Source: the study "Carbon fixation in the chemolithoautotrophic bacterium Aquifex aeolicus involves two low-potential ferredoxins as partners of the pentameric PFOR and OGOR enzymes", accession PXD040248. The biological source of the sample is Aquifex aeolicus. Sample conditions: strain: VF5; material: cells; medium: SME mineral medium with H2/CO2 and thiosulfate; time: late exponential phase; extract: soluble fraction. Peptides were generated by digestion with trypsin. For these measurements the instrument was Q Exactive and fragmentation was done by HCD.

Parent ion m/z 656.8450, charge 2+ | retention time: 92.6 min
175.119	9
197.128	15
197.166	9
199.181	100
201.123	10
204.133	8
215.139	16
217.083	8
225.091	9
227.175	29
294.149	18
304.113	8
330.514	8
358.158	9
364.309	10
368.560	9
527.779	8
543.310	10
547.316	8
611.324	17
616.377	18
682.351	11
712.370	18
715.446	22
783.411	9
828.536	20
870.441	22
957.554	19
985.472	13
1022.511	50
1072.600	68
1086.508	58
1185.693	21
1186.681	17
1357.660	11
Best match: IITDSTAGFLM[Oxidation]K
Est. probability: 0.99
Calculated mass: 1311.6744 Da
Bond coverage: 7 of 11
Species: Aquifex aeolicus
Measured neutral mass: 1311.675 Da
Interpreted peaks:
175.119	9 = ?
197.128	15 = ?
197.166	9 = ?
199.181	100 = a2
201.123	10 = ?
204.133	8 = ?
215.139	16 = ?
217.083	8 = ?
225.091	9 = ?
227.175	29 = b2
294.149	18 = y2
304.113	8 = int. TDS
330.514	8 = ?
358.158	9 = ?
364.309	10 = ?
368.560	9 = ?
527.779	8 = ?
543.310	10 = ?
547.316	8 = ?
611.324	17 = y5
616.377	18 = ?
682.351	11 = y6
712.370	18 = ?
715.446	22 = ?
783.411	9 = y7
828.536	20 = ?
870.441	22 = y8
957.554	19 = ?
985.472	13 = y9
1022.511	50 = y10-CH4SO
1072.600	68 = ?
1086.508	58 = y10
1185.693	21 = ?
1186.681	17 = ?
1357.660	11 = ?
Likely also present: KIDELVINTIR [z=2] - y1 175.119, y5 616.377, y6 715.446, y7 828.536, y9 1072.600, y10 1185.693